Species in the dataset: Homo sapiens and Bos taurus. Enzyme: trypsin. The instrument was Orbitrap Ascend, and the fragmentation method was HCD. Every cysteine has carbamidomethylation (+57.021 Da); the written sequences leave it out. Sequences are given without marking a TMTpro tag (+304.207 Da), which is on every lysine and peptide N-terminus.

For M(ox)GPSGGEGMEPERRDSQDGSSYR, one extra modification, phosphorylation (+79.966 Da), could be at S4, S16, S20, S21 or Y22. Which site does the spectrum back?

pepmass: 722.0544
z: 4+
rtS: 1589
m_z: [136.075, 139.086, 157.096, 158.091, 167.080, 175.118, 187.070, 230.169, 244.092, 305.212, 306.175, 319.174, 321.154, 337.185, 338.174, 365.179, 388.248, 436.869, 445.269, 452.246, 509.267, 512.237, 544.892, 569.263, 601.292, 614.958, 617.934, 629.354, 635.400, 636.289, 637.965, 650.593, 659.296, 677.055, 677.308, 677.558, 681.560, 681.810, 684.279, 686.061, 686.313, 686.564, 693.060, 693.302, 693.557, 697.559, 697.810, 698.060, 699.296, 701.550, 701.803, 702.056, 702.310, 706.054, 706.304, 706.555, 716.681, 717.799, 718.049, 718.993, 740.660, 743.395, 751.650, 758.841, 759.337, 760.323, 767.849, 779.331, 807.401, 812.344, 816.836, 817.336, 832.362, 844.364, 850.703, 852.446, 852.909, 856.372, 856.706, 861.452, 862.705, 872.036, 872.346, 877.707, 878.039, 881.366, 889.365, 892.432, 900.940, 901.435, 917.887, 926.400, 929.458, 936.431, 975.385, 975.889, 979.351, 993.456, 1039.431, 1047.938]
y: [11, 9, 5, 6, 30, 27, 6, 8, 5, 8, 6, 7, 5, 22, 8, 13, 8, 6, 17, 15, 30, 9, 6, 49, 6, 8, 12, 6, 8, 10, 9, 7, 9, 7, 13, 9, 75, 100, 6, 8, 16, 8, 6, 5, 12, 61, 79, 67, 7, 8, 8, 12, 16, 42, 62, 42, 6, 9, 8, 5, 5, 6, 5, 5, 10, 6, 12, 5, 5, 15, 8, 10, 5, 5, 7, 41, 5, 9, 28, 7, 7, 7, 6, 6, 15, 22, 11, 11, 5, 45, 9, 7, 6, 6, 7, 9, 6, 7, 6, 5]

S16 carries the modification: M(ox)GPSGGEGMEPERRDS(ph)QDGSSYR. Putting the modification on S16 matches y4 at 512.237, y5 at 569.263 and y7 at 812.344; putting it on S20 does not. S16 fits y4 at 512.237, y5 at 569.263 and y7 at 812.344; the alternative, S21, fails to. y4 at 512.237, y5 at 569.263 and y7 at 812.344 can be explained by S16 but not by Y22.

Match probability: 0.99
Peak assignments:
mz,ion
136.08,immonium Y
158.09,y1-NH3
175.12,y1
244.09,int GGE
305.21,tag ion
321.15,y2-NH3
445.27,b2-CH4SO
452.25,b1
509.27,b2
512.24,y4
544.89,y13^3+
569.26,y5
629.35,b4-CH4SO
636.29,b15^3+
650.59,y16^3+
697.56,precursor-H3PO4^4+
697.81,precursor-H3PO4^4+ isotope
698.06,precursor-H3PO4^4+ 2nd isotope
706.05,precursor-CH4SO^4+
706.30,precursor-CH4SO^4+ isotope
706.56,precursor-CH4SO^4+ 2nd isotope
717.80,precursor-NH3^4+
718.05,precursor-NH3^4+ isotope
743.40,b6-CH4SO
767.85,y13-H3PO4^2+
812.34,y7
816.84,y13^2+
817.34,y13^2+ isotope
832.36,y14-H3PO4^2+
872.35,y14-H2O^2+
926.40,y16-H3PO4^2+
929.46,b8-CH4SO
936.43,b7
975.39,y16^2+
975.89,y16^2+ isotope
979.35,y8
993.46,b8
1047.94,y19-H3PO4^2+